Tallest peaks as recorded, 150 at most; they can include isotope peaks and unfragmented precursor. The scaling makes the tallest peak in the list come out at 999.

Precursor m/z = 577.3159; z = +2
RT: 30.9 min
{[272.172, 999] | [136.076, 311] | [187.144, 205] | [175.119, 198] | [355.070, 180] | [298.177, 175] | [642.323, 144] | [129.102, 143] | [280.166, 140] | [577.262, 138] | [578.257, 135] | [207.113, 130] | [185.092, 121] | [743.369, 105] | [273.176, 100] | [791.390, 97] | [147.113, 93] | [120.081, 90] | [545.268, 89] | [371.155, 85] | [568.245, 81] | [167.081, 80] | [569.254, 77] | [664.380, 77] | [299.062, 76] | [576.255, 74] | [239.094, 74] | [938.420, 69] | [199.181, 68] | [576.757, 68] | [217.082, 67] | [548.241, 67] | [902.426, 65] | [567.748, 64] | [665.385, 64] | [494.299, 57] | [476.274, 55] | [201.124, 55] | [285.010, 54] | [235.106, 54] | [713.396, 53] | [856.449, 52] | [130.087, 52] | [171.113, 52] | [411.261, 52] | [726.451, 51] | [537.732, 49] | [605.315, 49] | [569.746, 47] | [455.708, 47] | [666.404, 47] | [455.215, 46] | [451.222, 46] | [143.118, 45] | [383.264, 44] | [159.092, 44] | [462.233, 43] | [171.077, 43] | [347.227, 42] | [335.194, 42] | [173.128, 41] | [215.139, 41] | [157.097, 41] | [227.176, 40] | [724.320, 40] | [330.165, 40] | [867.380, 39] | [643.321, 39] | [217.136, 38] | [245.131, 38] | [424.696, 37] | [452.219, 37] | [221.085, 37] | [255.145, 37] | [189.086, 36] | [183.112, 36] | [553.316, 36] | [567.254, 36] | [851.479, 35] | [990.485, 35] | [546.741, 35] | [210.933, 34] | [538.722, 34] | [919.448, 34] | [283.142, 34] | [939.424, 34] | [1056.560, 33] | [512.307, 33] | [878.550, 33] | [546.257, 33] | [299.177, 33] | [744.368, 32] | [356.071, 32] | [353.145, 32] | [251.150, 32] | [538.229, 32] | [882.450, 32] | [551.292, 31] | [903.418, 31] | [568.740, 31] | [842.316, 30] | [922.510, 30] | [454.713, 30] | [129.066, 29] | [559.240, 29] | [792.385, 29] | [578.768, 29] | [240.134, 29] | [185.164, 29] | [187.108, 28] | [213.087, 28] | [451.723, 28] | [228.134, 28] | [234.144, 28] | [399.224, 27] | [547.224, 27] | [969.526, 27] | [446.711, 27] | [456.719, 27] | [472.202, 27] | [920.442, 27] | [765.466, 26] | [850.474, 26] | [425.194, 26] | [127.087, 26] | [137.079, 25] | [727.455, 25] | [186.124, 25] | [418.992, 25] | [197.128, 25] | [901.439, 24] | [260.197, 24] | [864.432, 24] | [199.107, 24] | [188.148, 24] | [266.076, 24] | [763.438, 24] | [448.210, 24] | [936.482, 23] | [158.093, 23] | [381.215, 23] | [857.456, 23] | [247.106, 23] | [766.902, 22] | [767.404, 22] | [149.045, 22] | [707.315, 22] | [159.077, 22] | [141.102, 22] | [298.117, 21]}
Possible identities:
1) PSLLTPTGDPR, confident, 99%
Calculated mass: 1152.6139 Da
Bonds covered: 8 of 10
From protein: Nuclear receptor corepressor 2 (NCOR2, Q9Y618)
Residues: 942-952
Protein's organism: Homo sapiens
Precursor neutral mass: 1152.617 Da
Residues whose order the peaks leave open: T7-D9
Peak assignments: y1 at 175.119, y2 at 272.172, y5 at 545.268, y6 at 642.323, y7 at 743.369, y8 at 856.449, y9 at 969.526, y10 at 1056.560, b2 at 185.092, b3 at 298.177, b4 at 411.261, b5 at 512.307, b9 at 882.450, y1-NH3 at 158.093, y2-NH3 at 255.145, y9-H2O(2+) at 476.274, b2-H2O at 167.081, b3-H2O at 280.166, b5-H2O at 494.299, a2 at 157.097, a4 at 383.264, internal PTGD at 371.155, y2+i at 273.176, b3+i at 299.177, y6+i at 643.321, y7+i at 744.368, y8+i at 857.456

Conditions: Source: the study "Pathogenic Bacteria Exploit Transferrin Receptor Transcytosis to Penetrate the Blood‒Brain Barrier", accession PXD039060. organism=Homo sapiens. enzyme=trypsin. The spectra come from Q Exactive HF, and fragmentation was by HCD.